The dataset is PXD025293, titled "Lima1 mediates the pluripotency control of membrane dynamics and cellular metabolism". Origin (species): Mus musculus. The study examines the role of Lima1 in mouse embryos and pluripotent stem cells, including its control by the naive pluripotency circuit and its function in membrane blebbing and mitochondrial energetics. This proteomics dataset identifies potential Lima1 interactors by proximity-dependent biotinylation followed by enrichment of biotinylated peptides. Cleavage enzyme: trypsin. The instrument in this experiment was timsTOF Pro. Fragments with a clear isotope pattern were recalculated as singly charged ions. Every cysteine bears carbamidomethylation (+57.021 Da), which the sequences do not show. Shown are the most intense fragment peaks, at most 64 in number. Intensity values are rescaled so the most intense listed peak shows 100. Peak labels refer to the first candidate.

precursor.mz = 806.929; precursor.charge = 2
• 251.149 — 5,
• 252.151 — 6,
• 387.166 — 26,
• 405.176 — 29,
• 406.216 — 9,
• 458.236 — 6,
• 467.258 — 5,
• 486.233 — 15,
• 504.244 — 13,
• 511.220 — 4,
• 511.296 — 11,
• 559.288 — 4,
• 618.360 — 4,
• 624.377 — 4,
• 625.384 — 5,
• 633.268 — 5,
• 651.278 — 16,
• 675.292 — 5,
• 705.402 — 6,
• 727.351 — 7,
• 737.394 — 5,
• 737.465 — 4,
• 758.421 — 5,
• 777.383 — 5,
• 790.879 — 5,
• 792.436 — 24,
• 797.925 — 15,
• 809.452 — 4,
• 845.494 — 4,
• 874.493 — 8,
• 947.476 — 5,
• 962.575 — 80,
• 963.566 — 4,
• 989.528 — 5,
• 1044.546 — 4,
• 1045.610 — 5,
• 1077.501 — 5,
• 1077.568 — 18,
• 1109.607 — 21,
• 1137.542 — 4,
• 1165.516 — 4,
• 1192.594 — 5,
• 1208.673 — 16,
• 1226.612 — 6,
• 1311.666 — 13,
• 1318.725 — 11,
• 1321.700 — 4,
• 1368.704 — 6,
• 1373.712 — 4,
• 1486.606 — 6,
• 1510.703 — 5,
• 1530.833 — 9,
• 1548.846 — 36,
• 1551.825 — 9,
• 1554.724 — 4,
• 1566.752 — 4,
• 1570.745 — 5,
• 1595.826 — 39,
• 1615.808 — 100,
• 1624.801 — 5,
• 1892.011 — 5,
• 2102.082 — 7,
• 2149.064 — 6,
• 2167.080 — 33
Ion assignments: {"y8": 962.575, "b3": 405.176, "b3-H2O": 387.166, "y9": 1109.607, "y10": 1208.673, "b5": 651.278, "b4-H2O": 486.233, "precursor-H2O 2+": 797.925, "b4": 504.244, "y4": 511.296, "b5-H2O": 633.268, "y9-CH4SO": 1045.610, "y6": 737.465, "y5": 624.377}
Interpretation: EFQVM[Oxidation]PQLLNHLK, probability 99%
Mods: oxidation on M5; Chemical formula: C73H117N19O20S; Calculated monoisotopic mass: 1611.8443 Da; Explained intensity: 35%; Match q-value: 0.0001; Residues whose order the peaks leave open: E1-Q3, P6-Q7, N10-K13